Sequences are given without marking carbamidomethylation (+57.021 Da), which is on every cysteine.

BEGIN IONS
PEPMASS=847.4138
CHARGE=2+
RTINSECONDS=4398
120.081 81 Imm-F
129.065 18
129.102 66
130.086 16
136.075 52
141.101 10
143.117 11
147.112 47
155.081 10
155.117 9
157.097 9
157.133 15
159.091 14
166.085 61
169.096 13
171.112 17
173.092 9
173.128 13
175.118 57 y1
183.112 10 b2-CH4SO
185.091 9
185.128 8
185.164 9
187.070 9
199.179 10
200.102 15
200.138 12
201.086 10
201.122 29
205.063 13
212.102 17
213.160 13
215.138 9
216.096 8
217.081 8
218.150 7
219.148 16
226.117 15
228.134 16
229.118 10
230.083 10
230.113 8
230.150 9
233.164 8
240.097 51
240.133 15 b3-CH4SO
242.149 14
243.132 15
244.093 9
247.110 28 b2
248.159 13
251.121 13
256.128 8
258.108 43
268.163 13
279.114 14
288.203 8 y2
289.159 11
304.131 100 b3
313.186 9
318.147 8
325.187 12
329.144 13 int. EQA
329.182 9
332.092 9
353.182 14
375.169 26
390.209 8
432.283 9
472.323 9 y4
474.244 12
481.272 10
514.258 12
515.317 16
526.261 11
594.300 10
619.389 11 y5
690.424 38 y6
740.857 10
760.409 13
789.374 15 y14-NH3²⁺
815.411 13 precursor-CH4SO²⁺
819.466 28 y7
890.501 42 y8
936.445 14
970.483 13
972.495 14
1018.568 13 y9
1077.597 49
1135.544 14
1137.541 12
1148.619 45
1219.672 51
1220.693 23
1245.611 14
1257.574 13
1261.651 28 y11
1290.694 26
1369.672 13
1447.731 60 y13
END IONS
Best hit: VM[+15.9949]GENEQAEAFALLR (0.99)
Modified residues: oxidation on M2; Error: -0.6 ppm; Backbone bonds with an ion: 11 of 14; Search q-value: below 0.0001; Source protein: Tim44-like domain-containing protein (PANT1444_LOCUS4196, A0A7S0HDP5); Species: Phaeocystis antarctica; Neutral mass: 1692.813 Da

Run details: The specimen is from Phaeocystis antarctica. Cleaved with trypsin. Measurements were performed with Q Exactive as the instrument.